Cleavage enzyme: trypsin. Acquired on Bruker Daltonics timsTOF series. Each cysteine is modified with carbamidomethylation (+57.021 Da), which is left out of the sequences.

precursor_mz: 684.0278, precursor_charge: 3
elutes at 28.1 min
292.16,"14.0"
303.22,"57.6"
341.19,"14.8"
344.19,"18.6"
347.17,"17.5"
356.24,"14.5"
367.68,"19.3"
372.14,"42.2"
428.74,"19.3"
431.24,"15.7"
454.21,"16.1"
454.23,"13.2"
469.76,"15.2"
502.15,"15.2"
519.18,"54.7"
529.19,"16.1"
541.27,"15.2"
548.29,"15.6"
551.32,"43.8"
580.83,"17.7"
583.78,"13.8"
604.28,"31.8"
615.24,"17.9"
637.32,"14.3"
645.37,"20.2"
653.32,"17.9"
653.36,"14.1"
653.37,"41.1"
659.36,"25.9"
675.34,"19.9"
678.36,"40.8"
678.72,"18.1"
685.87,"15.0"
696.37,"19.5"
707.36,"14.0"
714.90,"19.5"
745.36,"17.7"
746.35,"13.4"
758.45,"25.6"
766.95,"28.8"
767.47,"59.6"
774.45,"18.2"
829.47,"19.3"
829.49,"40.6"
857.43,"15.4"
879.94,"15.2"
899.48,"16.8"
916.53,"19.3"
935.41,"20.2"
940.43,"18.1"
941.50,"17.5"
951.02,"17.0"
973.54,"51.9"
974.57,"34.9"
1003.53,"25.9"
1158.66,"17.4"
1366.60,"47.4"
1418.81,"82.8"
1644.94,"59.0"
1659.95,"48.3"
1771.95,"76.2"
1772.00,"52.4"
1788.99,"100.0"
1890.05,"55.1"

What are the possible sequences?
CTQELLFGKGSALINDKR 0.99

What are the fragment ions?
303.22 is y2; 645.37 is y5; 758.45 is y6; 829.49 is y7; 916.53 is y8; 973.54 is y9; 551.32 is y10^2; 1158.66 is y11; 653.37 is y12^2; 1418.81 is y13; 1788.99 is y16; 1890.05 is y17; 519.18 is b4; 745.36 is b6; 899.48 is y8-NH3; 1771.95 is y16-NH3; 372.14 is b3-H2O; 502.15 is b4-NH3; 615.24 is b5-NH3; 678.36 is prec-NH3^3; 344.19 is int KGSA

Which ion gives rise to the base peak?
Peak at m/z 1788.99, assigned y16: the last 16 residues (QELLFGKGSALINDKR), charge 1+.

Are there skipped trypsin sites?
Missed sites: 2, after K9 and K17.

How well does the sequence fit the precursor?
Compared with the calculated m/z (684.0298), the error amounts to -3.0 ppm.